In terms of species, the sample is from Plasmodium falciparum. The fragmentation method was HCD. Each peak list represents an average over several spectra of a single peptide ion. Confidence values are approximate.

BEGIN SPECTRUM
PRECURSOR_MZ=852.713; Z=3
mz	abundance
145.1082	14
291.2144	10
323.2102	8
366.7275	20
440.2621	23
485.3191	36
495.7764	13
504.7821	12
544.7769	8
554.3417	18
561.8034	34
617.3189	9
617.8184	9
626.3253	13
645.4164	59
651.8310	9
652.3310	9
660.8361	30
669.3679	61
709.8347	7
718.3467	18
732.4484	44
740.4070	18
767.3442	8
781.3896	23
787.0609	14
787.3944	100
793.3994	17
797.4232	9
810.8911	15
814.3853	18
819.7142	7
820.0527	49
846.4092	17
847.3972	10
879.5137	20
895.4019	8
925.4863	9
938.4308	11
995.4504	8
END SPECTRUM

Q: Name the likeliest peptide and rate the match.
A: (+144.10)-LLNS(+79.97)DAGQDS(+79.97)ENEFSPTK(+144.10)R - 99%

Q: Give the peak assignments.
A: 669.3679 [b5-H3PO4]; 645.4164 [y4]; 820.0527 [parent-H3PO4+++]; 732.4484 [y5]; 485.3191 [b3]; 561.8034 [y8++]; 660.8361 [y10-H3PO4++]; 440.2621 [y6++]; 879.5137 [y6]; 366.7275 [y5++]; 718.3467 [y11-H3PO4++]; 740.4070 [b6-H3PO4]; 554.3417 [b4-H3PO4]; 846.4092 [y14-H3PO4++]; 810.8911 [y13-H3PO4++]; 145.1082 [cleaved tag]; 626.3253 [y9++]; 495.7764 [y7-H2O++]; 504.7821 [y7++]; 925.4863 [b8-H3PO4]; 797.4232 [b7-H3PO4]; 617.8184 [y9-H2O++ isotope]; 617.3189 [y9-H2O++]; 895.4019 [b7]; 323.2102 [y4++]; 767.3442 [b5]

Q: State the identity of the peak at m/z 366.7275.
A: The ion y5++ gives the peak at m/z 366.7275; it corresponds to the last 5 residues (SPTKR), charge 2+.

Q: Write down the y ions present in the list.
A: y4, y5, y6, y7, y8 and y9.